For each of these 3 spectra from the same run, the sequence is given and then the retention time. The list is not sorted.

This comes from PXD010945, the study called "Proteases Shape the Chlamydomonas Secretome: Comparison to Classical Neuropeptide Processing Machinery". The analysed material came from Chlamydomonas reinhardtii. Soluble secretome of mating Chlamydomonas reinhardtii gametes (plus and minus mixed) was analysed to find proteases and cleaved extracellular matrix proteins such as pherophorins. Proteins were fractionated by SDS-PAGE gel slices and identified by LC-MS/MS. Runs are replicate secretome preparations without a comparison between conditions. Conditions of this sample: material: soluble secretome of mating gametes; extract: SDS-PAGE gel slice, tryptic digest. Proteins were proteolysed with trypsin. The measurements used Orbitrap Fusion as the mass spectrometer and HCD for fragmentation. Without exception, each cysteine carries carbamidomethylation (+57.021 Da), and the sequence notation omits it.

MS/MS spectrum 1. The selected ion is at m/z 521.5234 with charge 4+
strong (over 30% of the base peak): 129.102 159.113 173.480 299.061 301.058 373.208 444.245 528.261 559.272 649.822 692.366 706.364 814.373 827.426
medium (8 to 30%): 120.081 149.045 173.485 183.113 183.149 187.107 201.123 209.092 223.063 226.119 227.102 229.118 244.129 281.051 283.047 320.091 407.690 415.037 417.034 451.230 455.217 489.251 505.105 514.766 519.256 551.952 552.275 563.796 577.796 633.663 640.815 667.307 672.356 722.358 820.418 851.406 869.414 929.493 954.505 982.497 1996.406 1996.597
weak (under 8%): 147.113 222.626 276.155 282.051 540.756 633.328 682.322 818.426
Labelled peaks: 147.113 = y1, 276.155 = y2, 373.208 = y3, 444.245 = y4, 222.626 = y4^2, 559.272 = y5, 672.356 = y6, 929.493 = y9, 722.358 = y13^2, 827.426 = y15^2, 551.952 = y15^3, 187.107 = b2, 528.261 = b9^2, 577.796 = b10^2, 649.822 = b12^2, 706.364 = b13^2, 820.418 = b15^2, 129.102 = y1-H2O, 818.426 = y15-H2O^2, 519.256 = b9-H2O^2, 159.113 = a2, 201.123 = internal ID-CO, 209.092 = internal PE-H2O, 227.102 = internal PE, 229.118 = internal ID, 244.129 = internal DK
Candidates, best first: {"SVDKPIYN(+0.98)HVSGLIDAPEK": "95%"}
RT: 68.9 min

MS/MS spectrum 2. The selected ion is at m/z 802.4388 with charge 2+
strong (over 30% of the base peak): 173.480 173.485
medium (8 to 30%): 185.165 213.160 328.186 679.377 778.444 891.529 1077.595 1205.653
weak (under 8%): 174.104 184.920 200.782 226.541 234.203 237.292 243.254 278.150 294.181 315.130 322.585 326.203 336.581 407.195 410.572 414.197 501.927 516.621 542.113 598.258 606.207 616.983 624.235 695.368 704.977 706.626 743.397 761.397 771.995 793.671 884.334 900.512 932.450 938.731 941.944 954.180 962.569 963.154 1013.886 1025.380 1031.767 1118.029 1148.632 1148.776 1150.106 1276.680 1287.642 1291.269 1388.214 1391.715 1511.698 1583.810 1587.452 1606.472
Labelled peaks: 294.181 = y2, 679.377 = y7, 778.444 = y8, 891.529 = y9, 962.569 = y10, 1077.595 = y11, 1148.632 = y12, 1205.653 = y13, 1276.680 = y14, 1391.715 = y15, 213.160 = b2, 328.186 = b3, 185.165 = a2, 315.130 = internal DAGA
Candidates, best first: {"VIDAGAN(+0.98)ALVAGSAVFK": "99%"}
RT: 93.3 min

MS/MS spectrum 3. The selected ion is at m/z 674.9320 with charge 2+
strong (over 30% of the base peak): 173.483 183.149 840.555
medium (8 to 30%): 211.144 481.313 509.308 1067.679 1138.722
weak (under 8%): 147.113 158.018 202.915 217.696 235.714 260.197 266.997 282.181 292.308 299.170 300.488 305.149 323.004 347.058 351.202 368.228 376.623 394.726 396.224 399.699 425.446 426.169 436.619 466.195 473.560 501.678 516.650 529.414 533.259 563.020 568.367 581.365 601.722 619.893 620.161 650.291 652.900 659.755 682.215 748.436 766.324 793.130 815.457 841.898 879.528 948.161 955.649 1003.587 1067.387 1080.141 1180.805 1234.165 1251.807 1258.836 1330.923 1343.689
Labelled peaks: 147.113 = y1, 260.197 = y2, 840.555 = y8, 1067.679 = y11, 1138.722 = y12, 1251.807 = y13, 211.144 = b2, 282.181 = b3, 396.224 = b5, 509.308 = b6, 183.149 = a2, 368.228 = a5, 481.313 = a6, 299.170 = internal LAGG, 581.365 = internal PIGTVL
Candidates, best first: {"PLAGGLPIGTVLLK": "99%"}
RT: 109.2 min